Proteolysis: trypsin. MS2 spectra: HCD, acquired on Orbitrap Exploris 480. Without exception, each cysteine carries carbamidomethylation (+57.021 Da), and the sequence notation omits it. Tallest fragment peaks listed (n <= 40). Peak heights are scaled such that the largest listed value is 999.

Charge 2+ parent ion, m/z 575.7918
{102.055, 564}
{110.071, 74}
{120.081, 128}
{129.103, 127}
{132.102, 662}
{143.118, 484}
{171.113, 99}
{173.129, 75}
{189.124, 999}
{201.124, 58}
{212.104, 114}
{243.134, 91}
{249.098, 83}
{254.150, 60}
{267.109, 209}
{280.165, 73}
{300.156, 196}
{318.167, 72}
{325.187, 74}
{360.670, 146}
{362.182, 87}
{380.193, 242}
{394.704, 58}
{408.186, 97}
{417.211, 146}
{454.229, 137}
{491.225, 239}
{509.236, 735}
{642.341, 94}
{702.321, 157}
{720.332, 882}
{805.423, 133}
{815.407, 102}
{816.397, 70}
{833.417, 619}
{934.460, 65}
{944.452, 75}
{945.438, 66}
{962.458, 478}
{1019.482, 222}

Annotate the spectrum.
{"a1": 102.055, "imm H": 110.071, "y1": 132.102, "y2-H2O": 171.113, "y2": 189.124, "internal PN": 212.104, "internal LE": 243.134, "b2-H2O": 249.098, "b2": 267.109, "y3-H2O": 300.156, "y3": 318.167, "internal PNL": 325.187, "b6^2": 360.670, "b3-H2O": 362.182, "b3": 380.193, "b7^2": 417.211, "internal LEPN": 454.229, "b4-H2O": 491.225, "b4": 509.236, "y6": 642.341, "b6-H2O": 702.321, "b6": 720.332, "a7": 805.423, "b7-H2O": 815.407, "b7-NH3": 816.397, "b7": 833.417, "a8": 934.460, "b8-H2O": 944.452, "b8-NH3": 945.438, "b8": 962.458, "b9": 1019.482}

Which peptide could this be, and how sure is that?
  EHLEPNLEGL (99%)

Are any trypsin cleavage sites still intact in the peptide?
There are none.

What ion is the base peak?
Identity of m/z 189.124: y2 - the last 2 residues (GL), charge 1+.

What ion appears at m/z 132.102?
m/z: 132.102 | Ion: y1 | Description: the last residue (L), charge 1+